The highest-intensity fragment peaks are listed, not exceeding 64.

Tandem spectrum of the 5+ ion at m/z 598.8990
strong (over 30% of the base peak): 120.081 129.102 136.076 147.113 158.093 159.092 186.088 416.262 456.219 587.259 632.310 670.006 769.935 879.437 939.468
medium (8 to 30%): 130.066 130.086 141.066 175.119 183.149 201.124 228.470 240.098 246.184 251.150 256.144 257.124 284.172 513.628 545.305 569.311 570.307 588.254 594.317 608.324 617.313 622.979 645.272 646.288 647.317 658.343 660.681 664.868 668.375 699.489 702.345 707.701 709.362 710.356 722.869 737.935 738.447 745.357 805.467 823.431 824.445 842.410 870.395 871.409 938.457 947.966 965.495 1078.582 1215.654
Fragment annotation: {"y1": 147.11, "y2": 284.17, "y4": 456.22, "y5": 587.26, "y7": 870.40, "y10++": 617.31, "b5": 647.32, "b10++": 594.32, "b11++": 658.34, "b12++": 722.87, "b15++": 879.44, "b16++": 947.97, "b16+++": 632.31, "b17+++": 670.01, "b18+++": 707.70, "y1-H2O": 129.10, "y1-NH3": 130.09, "imm F": 120.08, "imm W": 159.09}
Matches:
1. LFRDDERALAQEQGQHLIPWMGDHK 0.99
Modifications: none | Error: -1.0 ppm | Explained intensity: 36% | Bonds covered: 12 of 24 | From protein: Splicing factor, suppressor of white-apricot homolog (SFSWAP, Q12872) | Species: Homo sapiens | Observed mass: 2989.459 Da

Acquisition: Material from Homo sapiens was analysed. Pull-down of endogenously NeonGreen-tagged DNA polymerase theta (Polθ) from nuclear extracts of HEK-293T knock-in cells to identify its binding partners, compared with the same beads incubated in extracts of untagged parental HEK cells. The study addresses how Polθ repairs DNA double-strand breaks in mitosis and interacts with homologous recombination proteins; three independent experiments were analysed. Nuclear extracts (5 mg) immunoprecipitated with mNeonGreen-Trap magnetic agarose beads, on-bead trypsin/LysC digestion, C18 StageTip desalting; label-free nanoLC-MS/MS on Orbitrap Exploris 480. Experimental condition: strain: HEK-293T; material: nuclear extract; extract: mNeonGreen-Trap immunoprecipitation. Cleavage enzyme: trypsin. Acquisition: HCD on Orbitrap Exploris 480.